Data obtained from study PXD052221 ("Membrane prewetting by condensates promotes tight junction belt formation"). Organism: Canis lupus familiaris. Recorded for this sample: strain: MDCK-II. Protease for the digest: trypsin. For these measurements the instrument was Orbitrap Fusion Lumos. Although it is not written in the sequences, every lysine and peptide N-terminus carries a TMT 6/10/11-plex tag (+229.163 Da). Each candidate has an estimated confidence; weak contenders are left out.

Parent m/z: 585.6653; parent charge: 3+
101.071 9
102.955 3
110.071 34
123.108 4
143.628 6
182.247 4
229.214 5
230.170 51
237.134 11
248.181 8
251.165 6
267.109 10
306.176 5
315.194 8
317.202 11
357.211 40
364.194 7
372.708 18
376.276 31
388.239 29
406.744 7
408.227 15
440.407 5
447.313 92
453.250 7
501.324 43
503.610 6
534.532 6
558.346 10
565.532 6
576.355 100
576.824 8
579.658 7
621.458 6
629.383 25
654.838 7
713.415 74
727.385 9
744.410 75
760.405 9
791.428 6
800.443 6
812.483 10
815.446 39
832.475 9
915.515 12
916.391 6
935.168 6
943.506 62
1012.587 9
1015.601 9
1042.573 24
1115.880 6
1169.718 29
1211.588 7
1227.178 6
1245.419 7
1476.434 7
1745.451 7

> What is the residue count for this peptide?
12 residues long.

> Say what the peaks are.
376.276 y1 +K, 447.313 y2 +A, 576.355 y3 +E, 713.415 y4 +H, 357.211 y4++, 812.483 y5 +V, 406.744 y5++, 317.202 b1 +S, 388.239 b2 +A, 501.324 b3 +L, 629.383 b4 +Q, 744.410 b5 +D, 815.446 b6 +A, 943.506 b7 +Q, 1042.573 b8 +V, 654.838 b10++ +HE, 558.346 y3-H2O, 727.385 b5-NH3, 915.515 a7, 579.658 prec-H2O+++, 237.134 int VH, 267.109 int HE, 101.071 imm. Q, 110.071 imm. H, 230.170 intact tag

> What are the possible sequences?
SALQDAQVHEAK (confident)